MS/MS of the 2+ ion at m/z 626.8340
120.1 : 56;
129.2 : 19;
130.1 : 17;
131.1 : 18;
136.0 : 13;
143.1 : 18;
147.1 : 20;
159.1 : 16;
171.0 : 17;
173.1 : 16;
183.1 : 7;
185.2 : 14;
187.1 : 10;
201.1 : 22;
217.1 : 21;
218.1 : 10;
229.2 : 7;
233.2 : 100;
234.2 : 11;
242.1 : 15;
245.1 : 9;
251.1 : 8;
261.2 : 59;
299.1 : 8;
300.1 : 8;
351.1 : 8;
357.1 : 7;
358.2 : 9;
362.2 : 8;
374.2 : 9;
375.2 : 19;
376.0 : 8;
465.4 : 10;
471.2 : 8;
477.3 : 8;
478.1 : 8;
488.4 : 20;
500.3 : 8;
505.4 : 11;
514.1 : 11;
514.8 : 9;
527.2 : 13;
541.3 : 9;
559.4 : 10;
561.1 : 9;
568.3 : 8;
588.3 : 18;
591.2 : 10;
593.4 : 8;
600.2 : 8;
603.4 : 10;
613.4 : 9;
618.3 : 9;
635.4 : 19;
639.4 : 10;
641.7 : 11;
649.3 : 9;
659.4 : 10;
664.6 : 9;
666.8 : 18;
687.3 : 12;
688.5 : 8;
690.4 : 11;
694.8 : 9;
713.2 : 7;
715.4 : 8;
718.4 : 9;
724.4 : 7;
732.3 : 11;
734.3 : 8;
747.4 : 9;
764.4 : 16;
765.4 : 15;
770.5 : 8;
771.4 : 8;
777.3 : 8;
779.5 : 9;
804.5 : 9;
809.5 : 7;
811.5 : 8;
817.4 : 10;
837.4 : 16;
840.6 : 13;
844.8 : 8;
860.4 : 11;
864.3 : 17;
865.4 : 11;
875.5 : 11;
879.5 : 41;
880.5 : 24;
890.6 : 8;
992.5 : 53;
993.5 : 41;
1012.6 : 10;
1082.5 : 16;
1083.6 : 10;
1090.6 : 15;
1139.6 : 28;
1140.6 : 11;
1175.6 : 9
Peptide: IFLDEFLNNK
Chance of being right: 99%
Modifications: none | Elemental formula: C59H89N13O17 | Theoretical neutral mass: 1251.6499 Da | Residues whose order the peaks leave open: none
Annotation: 120.1 = imm F, 129.2 = y1-H2O, 147.1 = y1, 233.2 = a2, 261.2 = y2 or b2, 357.1 = y3-H2O, 358.2 = y3-NH3, 374.2 = b3, 375.2 = y3, 488.4 = y4, 600.2 = b5-H2O, 635.4 = y5, 747.4 = b6-H2O or y6-NH3, 764.4 = y6, 860.4 = b7-H2O, 879.5 = y7, 880.5 = y7 isotope, 992.5 = y8, 993.5 = y8 isotope, 1139.6 = y9, 1140.6 = y9 isotope

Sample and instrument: The sample originates from Nitrosopumilus maritimus SCM1. Sample conditions: strain: SCM1; material: whole cells; medium: trace metal clean medium with 1 mM ammonia. Peptides were generated by digestion with trypsin. Instrument for these spectra: Orbitrap Fusion. Fragment m/z values are accurate only to about 0.5.